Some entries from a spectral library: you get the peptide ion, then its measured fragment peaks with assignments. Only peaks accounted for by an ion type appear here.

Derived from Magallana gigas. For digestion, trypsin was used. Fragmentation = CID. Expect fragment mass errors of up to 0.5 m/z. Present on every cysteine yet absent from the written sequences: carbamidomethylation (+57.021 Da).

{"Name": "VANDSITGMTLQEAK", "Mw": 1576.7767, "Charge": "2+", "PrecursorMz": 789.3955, "mz": [347.26,400.24,458.17,475.25,487.25,582.22,583.24,588.29,600.25,683.35,689.39,690.34,695.48,701.23,704.33,780.17,820.37,871.40,872.36,877.41,878.40,889.29,960.46,978.41,979.40,1085.47,1091.48,1092.44,1103.45,1178.56,1179.50,1231.43,1431.61], "intensity": [5,5,5,9,6,9,14,13,11,9,35,9,9,9,11,28,17,7,9,59,21,13,7,100,42,7,18,8,7,12,5,7,6], "ann": ["y3+","b4+","y4-NH3+","y4+","b5+","b6-H2O+","b6-NH3+","y5+","b6+","b7-H2O+","y6+","y6+ iso1","y13-H2O++","b7+","y13++","prec-H2O++","y7+","b9-H2O+","b9-NH3+","y8+","y8+ iso1","b9+","y9-H2O+","y9+","y9+ iso1","b11-H2O+","y10+","y10+ iso1","b11+","y11+","y11+ iso1","b12+","b14+"]}
P(correct): 99%

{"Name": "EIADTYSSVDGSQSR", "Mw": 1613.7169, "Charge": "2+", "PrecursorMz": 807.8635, "mz": [390.27,477.24,512.18,530.22,534.25,535.23,631.36,642.40,649.29,650.27,675.25,686.86,693.28,694.30,748.35,749.37,762.33,763.31,780.43,798.76,835.40,836.40,867.42,904.40,922.41,923.38,948.34,966.38,967.39,1081.39,1085.43,1086.39,1186.50,1187.53,1225.53,1301.58,1302.53,1372.62,1373.59], "intensity": [10,9,22,8,43,9,7,6,88,23,19,19,25,11,30,12,17,10,20,33,57,16,6,8,100,39,19,14,6,13,37,22,17,9,5,14,12,10,7], "ann": ["y3+","y4+","b5-H2O+","b5+","y5+","y5+ iso1","y6-H2O+","y12-H2O++","y6+","y6+ iso1","b6-H2O+","y13++","b6+","b6+ iso1","y7+","y7+ iso1","b7-H2O+","b7-H2O+ iso1","b7+","prec-H2O++","y8+","y8+ iso1","b8+","y9-H2O+","y9+","y9+ iso1","b9-H2O+","b9+","b9+ iso1","b10+","y10+","y10+ iso1","y11+","y11+ iso1","b12+","y12+","y12+ iso1","y13+","y13+ iso1"]}
P(correct): 99%

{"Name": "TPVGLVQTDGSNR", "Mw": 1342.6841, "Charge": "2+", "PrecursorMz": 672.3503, "mz": [433.33,468.30,622.05,649.35,663.54,777.45,876.49,877.51,911.62,1046.58], "intensity": [11,6,10,13,100,23,15,7,6,12], "ann": ["y4+","b5+","y12++","y6+","prec-H2O++","y7+","y8+","y8+ iso1","b9+","y10+"]}
P(correct): 99%

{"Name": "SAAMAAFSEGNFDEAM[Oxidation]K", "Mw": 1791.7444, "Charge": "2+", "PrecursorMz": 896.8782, "mz": [365.24,414.22,485.16,494.38,503.27,609.23,650.31,737.46,844.52,848.42,870.45,888.18,927.47,928.46,1037.54,1056.44,1057.52,1143.48,1144.56,1184.52,1290.53,1291.50,1299.57,1361.56,1362.66,1428.68,1429.71], "intensity": [17,22,28,21,22,41,28,17,39,21,51,77,100,40,17,50,29,95,53,26,49,49,17,36,31,19,18], "ann": ["y3+","b5-H2O+","b6-H2O+","y4+","b6+","y5+","b7+","b8+","y16-H2O++","b9-H2O+","y7+","prec-H2O++","y8+","y8+ iso1","b11+","y9+","y9+ iso1","y10+","y10+ iso1","b12+","y11+","y11+ iso1","b13+","y12+","y12+ iso1","b14+","b14+ iso1"]}
P(correct): 99%